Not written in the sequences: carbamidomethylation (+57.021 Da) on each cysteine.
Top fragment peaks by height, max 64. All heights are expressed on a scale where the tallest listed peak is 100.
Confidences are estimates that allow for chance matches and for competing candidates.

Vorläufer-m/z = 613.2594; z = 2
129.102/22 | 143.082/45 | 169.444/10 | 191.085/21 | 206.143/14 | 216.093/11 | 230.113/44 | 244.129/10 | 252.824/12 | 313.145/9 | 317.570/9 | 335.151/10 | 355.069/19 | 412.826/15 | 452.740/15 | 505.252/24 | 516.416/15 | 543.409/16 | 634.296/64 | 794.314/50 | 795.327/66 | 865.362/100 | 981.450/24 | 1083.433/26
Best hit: AASMACEGICR
Estimated probability: 0.99
Formula: C46H80N16O17S3 | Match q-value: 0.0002 | Organism: Drosophila melanogaster
Fragment assignments:
129.102/22 [?] | 143.082/45 [b_2] | 169.444/10 [?] | 191.085/21 [?] | 206.143/14 [?] | 216.093/11 [?] | 230.113/44 [b_3] | 244.129/10 [?] | 252.824/12 [?] | 313.145/9 [?] | 317.570/9 [?] | 335.151/10 [y_2] | 355.069/19 [?] | 412.826/15 [?] | 452.740/15 [?] | 505.252/24 [y_4] | 516.416/15 [?] | 543.409/16 [?] | 634.296/64 [y_5] | 794.314/50 [?] | 795.327/66 [?] | 865.362/100 [y_7] | 981.450/24 [?] | 1083.433/26 [y_9]

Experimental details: Biological source: Drosophila melanogaster. Experimental condition: strain: w1118; material: sperm from seminal vesicles; time: 7 days old; medium: cornmeal medium. Digestion of the proteins employed trypsin. Acquired on Q Exactive.